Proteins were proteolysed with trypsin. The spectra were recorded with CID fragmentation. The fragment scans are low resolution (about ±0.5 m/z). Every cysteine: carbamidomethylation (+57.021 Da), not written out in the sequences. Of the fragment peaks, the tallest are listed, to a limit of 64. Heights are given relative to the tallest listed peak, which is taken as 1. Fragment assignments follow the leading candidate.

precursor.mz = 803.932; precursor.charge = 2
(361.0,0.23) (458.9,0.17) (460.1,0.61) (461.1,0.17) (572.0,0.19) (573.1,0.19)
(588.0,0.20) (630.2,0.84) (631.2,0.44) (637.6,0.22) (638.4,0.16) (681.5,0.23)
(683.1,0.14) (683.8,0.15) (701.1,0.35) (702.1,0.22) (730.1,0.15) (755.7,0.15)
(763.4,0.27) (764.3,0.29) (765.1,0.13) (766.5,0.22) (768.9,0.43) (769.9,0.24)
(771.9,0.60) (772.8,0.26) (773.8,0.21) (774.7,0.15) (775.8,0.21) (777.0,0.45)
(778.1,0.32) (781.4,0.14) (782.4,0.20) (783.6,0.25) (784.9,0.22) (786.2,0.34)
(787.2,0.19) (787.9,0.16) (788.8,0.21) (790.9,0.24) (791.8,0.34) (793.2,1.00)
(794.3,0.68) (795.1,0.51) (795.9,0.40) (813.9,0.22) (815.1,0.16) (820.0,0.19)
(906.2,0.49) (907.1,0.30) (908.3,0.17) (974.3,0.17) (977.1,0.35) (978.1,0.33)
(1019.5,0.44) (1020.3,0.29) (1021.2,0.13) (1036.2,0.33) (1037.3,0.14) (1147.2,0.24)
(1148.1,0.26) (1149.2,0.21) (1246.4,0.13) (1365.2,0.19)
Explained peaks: {"y7": 793.2, "y6": 630.2, "y4": 460.1, "y8": 906.2, "y9": 1019.5, "y6+i": 631.2, "b6": 701.1, "b8": 977.1, "y8+i": 907.1, "y9+i": 1020.3, "b10": 1147.2, "y3": 361.0, "b5": 588.0, "y5": 573.1, "b4": 458.9, "y4+i": 461.1, "b6-H2O": 683.1, "b11": 1246.4}
Sequence: LEDTELIYGIVVDK [secure]
Mods: none | Explained intensity: 36% | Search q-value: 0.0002